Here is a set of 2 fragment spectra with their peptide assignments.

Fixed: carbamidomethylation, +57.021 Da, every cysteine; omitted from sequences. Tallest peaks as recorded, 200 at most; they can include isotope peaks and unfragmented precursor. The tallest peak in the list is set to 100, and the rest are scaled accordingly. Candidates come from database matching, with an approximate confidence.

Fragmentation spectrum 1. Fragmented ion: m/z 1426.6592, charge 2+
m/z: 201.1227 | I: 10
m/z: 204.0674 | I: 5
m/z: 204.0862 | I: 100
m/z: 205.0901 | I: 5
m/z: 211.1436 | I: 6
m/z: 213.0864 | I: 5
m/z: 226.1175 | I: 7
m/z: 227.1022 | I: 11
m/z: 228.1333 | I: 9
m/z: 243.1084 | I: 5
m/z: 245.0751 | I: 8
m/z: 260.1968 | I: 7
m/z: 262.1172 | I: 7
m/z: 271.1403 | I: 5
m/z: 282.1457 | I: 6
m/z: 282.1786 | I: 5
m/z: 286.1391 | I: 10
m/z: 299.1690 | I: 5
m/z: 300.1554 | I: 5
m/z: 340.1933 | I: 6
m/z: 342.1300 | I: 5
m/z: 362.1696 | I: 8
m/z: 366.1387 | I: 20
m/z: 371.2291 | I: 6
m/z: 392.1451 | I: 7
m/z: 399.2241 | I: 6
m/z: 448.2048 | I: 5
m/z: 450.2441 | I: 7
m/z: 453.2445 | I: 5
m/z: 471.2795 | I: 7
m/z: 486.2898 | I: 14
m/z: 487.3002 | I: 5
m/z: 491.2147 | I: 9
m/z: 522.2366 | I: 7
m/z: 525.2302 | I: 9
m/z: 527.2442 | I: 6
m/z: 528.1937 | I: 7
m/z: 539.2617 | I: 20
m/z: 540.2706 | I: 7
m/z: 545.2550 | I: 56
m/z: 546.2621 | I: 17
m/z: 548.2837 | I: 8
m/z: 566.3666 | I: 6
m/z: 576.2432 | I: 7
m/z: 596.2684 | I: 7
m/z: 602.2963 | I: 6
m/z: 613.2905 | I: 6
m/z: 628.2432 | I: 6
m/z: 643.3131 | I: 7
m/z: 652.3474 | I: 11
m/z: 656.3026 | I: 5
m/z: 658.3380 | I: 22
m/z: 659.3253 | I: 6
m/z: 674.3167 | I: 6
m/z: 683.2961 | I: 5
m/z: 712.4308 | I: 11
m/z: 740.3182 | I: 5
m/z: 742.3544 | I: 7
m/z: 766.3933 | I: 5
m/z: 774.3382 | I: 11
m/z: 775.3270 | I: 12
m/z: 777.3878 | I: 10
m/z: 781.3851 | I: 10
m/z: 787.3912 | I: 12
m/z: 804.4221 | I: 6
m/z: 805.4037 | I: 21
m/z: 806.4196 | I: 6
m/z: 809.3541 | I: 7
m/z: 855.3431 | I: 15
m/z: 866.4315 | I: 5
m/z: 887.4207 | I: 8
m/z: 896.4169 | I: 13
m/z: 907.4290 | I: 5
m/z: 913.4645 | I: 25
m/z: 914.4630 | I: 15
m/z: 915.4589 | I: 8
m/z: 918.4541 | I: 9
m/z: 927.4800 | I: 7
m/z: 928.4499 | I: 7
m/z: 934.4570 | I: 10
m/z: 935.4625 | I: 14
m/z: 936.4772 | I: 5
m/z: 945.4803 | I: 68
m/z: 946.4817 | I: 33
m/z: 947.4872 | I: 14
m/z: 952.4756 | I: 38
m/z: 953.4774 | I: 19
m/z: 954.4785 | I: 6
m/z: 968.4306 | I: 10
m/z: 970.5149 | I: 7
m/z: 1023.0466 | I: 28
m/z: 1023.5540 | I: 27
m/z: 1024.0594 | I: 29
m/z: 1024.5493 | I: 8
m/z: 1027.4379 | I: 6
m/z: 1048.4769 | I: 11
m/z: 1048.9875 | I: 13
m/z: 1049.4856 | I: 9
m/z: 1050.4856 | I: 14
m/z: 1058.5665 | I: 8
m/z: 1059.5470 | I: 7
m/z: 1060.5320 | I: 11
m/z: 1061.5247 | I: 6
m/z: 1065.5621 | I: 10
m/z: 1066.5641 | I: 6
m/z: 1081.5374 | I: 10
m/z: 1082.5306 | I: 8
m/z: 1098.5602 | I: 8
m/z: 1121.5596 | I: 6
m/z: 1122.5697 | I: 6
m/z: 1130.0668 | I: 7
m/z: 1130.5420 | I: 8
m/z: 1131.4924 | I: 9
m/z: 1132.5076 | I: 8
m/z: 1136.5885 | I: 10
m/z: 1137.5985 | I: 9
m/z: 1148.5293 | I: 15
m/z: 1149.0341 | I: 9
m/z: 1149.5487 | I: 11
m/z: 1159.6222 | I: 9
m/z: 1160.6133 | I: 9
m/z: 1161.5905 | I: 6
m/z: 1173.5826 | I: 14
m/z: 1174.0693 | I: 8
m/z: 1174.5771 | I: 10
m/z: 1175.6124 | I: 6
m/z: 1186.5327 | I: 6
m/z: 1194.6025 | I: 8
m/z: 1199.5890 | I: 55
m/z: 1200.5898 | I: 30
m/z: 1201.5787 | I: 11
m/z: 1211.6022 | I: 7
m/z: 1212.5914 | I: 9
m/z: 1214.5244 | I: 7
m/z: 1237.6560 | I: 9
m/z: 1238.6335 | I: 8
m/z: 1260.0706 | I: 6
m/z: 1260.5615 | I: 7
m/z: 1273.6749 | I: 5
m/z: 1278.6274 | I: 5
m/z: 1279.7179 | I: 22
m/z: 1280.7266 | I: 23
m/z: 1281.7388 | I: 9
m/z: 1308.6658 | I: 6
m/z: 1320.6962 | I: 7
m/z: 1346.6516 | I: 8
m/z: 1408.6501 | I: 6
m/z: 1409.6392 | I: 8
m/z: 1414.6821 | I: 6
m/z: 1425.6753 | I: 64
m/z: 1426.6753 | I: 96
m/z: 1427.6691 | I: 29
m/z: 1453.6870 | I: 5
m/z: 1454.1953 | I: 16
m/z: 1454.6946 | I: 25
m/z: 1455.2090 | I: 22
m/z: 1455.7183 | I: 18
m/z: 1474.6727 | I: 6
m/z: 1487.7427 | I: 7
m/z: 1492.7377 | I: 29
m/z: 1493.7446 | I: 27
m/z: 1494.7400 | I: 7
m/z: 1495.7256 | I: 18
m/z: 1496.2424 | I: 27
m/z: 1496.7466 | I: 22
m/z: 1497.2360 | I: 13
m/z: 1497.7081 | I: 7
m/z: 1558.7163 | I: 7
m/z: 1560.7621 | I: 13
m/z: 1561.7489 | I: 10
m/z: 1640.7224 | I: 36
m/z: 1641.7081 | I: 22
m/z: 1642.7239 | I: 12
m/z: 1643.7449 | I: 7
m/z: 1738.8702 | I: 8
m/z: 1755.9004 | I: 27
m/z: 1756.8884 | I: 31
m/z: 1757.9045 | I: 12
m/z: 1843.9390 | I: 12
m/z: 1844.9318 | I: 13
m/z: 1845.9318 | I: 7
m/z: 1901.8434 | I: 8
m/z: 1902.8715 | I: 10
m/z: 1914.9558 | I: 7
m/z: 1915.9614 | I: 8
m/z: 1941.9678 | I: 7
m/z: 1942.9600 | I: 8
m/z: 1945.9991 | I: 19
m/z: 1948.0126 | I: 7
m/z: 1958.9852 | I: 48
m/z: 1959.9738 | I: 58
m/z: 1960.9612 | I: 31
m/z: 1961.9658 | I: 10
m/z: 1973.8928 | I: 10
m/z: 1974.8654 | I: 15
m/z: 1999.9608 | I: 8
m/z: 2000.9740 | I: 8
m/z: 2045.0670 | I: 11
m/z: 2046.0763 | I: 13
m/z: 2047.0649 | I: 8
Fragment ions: y5 at 545.2550 | y6 at 658.3380 | y7 at 805.4037 | y8 at 952.4756 | y9 at 1065.5621 | y10 at 1136.5885 | y11 at 1237.6560 | b10 at 1098.5602 | y8-NH3 at 935.4625 | b8-NH3 at 787.3912 | b9-NH3 at 934.4570 | b10-NH3 at 1081.5374 | b11-NH3 at 1194.6025 | HexNAc at 204.0862 | HexHexNAc at 366.1387 | Hex2HexNAc at 528.1937 | Y0 at 1755.9004 | Y1 at 1958.9852 | internal GNA at 243.1084 | internal PDE at 342.1300 | HexNAc isotope at 205.0901 | y5 isotope at 546.2621 | y8 isotope at 953.4774 | y8 2nd isotope at 954.4785 | y9 isotope at 1066.5641 | y10 isotope at 1137.5985 | Y1 isotope at 1959.9738 | Y1 2nd isotope at 1960.9612 | Y1 3rd isotope at 1961.9658
Peptide candidates:
1) YLGN[+1095.3966]ATAIFFLPDEGK via the M+1 peak (highly likely, 90%)
Modified residues: an N-glycan of composition HexNAc3Hex3 on N4 | Chemical formula: C125H191N21O54 | Observed mass: 2851.304 Da (M+1 peak) | Order taken from the database: Y1-A5, P12-K16

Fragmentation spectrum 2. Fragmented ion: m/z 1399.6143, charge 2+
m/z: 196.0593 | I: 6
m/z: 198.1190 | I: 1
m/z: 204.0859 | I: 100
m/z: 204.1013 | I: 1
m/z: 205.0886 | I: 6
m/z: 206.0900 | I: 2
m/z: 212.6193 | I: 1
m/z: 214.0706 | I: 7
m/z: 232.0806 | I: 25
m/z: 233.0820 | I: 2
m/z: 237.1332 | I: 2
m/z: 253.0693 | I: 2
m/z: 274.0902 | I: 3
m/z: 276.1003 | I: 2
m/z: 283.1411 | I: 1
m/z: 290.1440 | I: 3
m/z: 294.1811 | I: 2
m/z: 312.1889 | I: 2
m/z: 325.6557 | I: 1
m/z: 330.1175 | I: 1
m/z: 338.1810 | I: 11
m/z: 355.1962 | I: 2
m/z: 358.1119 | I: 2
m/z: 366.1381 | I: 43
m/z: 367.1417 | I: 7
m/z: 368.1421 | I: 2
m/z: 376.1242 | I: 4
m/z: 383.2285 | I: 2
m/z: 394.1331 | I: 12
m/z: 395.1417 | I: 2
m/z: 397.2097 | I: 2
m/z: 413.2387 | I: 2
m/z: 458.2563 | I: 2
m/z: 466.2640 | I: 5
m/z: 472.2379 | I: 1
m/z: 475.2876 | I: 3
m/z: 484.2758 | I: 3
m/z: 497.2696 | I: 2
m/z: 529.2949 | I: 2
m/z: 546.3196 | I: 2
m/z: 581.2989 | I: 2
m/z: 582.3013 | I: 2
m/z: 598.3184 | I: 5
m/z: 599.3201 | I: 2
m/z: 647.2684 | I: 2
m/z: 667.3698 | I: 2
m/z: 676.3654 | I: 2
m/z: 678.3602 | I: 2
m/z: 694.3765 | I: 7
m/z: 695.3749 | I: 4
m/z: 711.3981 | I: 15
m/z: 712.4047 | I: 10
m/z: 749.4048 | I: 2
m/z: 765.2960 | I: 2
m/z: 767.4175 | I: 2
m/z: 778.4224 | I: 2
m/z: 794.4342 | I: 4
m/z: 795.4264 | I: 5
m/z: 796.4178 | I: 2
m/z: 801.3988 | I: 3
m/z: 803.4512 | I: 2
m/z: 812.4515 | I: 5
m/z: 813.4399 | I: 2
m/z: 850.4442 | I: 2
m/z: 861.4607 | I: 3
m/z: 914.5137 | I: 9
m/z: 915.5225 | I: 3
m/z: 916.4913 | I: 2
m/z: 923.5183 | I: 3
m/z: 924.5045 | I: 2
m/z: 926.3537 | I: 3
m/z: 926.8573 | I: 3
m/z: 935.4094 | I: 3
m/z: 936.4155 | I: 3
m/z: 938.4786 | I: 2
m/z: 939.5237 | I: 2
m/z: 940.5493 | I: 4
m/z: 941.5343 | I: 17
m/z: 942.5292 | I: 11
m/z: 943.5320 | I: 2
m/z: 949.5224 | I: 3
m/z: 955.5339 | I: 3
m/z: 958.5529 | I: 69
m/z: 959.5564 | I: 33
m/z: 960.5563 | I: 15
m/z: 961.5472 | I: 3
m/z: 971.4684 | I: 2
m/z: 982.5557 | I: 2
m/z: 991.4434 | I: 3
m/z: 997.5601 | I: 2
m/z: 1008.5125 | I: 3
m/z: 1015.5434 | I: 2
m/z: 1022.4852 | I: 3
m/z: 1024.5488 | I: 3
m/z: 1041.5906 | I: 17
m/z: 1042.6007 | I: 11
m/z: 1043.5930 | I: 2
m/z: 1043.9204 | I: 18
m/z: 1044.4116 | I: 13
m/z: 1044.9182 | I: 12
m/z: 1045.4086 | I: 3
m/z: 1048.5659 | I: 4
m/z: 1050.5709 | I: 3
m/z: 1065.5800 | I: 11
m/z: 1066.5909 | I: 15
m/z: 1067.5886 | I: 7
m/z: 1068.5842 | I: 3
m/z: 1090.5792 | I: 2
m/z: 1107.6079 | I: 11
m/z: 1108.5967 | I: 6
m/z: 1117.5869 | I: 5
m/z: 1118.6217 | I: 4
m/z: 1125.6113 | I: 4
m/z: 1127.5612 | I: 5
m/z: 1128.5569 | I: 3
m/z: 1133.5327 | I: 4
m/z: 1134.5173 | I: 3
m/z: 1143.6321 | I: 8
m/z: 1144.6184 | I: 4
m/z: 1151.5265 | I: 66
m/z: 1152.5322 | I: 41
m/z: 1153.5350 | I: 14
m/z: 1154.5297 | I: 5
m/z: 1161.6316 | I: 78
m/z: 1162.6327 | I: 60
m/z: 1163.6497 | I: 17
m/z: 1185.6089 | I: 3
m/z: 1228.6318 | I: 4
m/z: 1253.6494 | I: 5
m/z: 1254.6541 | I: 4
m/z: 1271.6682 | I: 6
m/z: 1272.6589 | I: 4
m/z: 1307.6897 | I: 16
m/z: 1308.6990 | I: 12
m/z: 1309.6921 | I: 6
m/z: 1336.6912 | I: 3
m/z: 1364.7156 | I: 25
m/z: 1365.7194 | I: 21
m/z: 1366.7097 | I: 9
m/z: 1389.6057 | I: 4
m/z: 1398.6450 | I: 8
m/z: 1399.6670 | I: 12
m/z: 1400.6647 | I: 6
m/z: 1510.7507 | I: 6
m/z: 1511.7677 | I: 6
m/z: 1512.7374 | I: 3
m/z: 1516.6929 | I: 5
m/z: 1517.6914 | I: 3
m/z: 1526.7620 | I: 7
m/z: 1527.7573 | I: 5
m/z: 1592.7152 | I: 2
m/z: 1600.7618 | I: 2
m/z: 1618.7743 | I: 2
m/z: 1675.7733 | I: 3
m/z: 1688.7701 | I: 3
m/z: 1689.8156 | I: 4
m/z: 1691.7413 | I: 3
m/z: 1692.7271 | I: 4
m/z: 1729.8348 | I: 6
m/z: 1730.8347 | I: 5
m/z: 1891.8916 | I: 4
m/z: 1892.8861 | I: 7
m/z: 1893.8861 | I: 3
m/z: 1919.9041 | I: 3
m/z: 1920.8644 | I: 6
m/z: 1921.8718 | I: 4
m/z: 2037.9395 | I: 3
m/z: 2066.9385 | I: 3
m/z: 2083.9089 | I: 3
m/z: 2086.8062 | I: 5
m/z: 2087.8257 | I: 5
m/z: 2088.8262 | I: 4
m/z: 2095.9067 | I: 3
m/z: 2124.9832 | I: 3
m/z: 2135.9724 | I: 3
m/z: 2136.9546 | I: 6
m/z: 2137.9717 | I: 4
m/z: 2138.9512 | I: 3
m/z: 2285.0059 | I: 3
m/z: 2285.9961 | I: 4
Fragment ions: y4 at 475.2876 | b3 at 312.1889 | b4 at 413.2387 | b5 at 484.2758 | b6 at 598.3184 | b7 at 711.3981 | b8 at 812.4515 | b5-H2O at 466.2640 | b6-NH3 at 581.2989 | b7-NH3 at 694.3765 | b8-H2O at 794.4342 | b8-NH3 at 795.4264 | HexNAc at 204.0859 | NeuAc-H2O at 274.0902 | HexHexNAc at 366.1381 | Y0 at 958.5529 | Y1 at 1161.6316 | Y2 at 1364.7156 | Y3 at 1526.7620 | internal PLTA at 383.2285 | internal PLTAN at 497.2696 | HexNAc isotope at 205.0886 | HexNAc 2nd isotope at 206.0900 | HexHexNAc isotope at 367.1417 | HexHexNAc 2nd isotope at 368.1421 | b6-NH3 isotope at 582.3013 | b6 isotope at 599.3201 | b7-NH3 isotope at 695.3749 | b7 isotope at 712.4047 | Y0 isotope at 959.5564 | Y0 2nd isotope at 960.5563 | Y1 isotope at 1162.6327 | Y2 isotope at 1365.7194 | Y3 isotope at 1527.7573
Peptide candidates:
1) TPLTANITK carrying about 1840 Da of N-glycan of unsettled composition (highly likely, 90%)
Observed mass: 2797.214 Da

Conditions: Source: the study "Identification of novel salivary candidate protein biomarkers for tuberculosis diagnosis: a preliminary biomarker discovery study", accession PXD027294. Origin (species): Homo sapiens. Salivary proteins methanol/chloroform precipitated, FASP trypsin digestion, C18 desalting; nanoLC C18 (60 min 6-40% acetonitrile gradient) on Q Exactive Orbitrap, top-10 data-dependent acquisition, positive mode. Sample conditions: material: saliva. Digested with trypsin. Acquisition details: instrument Q Exactive, fragmentation HCD.